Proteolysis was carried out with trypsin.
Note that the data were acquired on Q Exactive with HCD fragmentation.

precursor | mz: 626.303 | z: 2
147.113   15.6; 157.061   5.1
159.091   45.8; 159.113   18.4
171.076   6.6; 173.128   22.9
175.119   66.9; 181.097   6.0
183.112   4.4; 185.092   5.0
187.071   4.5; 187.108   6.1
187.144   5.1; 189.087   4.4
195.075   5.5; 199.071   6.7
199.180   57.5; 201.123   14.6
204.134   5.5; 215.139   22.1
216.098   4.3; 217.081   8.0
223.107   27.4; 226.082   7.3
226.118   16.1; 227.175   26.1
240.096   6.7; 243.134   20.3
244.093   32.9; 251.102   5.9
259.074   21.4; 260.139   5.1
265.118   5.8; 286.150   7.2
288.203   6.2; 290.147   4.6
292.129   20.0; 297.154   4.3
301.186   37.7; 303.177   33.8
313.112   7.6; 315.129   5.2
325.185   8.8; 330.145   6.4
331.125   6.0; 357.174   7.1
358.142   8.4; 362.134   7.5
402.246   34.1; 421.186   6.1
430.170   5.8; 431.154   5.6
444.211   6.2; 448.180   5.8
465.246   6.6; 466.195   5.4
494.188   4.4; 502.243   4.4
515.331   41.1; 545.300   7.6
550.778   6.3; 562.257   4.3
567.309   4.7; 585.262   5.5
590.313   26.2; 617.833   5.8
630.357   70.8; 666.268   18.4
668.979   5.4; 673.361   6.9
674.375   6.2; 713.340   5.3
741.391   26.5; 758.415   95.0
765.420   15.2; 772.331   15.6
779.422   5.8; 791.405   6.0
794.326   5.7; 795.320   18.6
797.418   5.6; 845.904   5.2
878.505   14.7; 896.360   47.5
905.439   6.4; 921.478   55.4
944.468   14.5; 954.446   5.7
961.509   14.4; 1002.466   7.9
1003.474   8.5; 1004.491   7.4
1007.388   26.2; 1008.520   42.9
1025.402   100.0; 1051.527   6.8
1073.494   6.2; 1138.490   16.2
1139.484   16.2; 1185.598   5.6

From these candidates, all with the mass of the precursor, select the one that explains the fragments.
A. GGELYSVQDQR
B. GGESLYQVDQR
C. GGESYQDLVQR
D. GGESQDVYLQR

C, namely GGESYQDLVQR. Count of matched b and y ions: 5 for A, 7 for B, 11 for C and 6 for D.

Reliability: confident, 99%
Marked peaks: [(175.119, "y1"), (303.177, "y2"), (402.246, "y3"), (515.331, "y4"), (630.357, "y5"), (758.415, "y6"), (921.478, "y7"), (1008.520, "y8"), (244.093, "b3"), (331.125, "b4"), (494.188, "b5"), (286.150, "y2-NH3"), (741.391, "y6-NH3"), (226.082, "b3-H2O"), (313.112, "b4-H2O"), (216.098, "a3"), (466.195, "a5"), (357.174, "int. QDL")]